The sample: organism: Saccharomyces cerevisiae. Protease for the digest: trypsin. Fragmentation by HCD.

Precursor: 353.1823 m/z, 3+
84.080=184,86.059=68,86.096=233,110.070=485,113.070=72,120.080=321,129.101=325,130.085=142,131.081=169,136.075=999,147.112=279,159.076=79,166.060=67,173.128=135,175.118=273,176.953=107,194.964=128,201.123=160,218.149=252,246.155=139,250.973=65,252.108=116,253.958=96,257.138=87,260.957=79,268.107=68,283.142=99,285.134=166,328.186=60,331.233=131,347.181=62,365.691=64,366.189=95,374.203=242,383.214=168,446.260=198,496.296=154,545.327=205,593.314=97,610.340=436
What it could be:
1) YFHNLHAR - 99%
PTMs: none | Formula: C49H68N16O11 | Theoretical neutral mass: 1056.5253 Da | Observed mass: 1056.525 Da | Order not shown by the fragments: Y1-F2
Marked peaks:
84.080=184 <none>,86.059=68 <none>,86.096=233 <immonium L/I>,110.070=485 <immonium H>,113.070=72 <none>,120.080=321 <immonium F>,129.101=325 <none>,130.085=142 <none>,131.081=169 <none>,136.075=999 <immonium Y>,147.112=279 <none>,159.076=79 <none>,166.060=67 <none>,173.128=135 <none>,175.118=273 <y1>,176.953=107 <none>,194.964=128 <none>,201.123=160 <none>,218.149=252 <none>,246.155=139 <y2>,250.973=65 <none>,252.108=116 <internal-HN>,253.958=96 <none>,257.138=87 <internal-FH-CO>,260.957=79 <none>,268.107=68 <none>,283.142=99 <a2>,285.134=166 <internal-FH>,328.186=60 <none>,331.233=131 <none>,347.181=62 <prec-H2O+++>,365.691=64 <y6-NH3++>,366.189=95 <y3-NH3>,374.203=242 <y6++>,383.214=168 <y3>,446.260=198 <none>,496.296=154 <y4>,545.327=205 <none>,593.314=97 <y5-NH3>,610.340=436 <y5>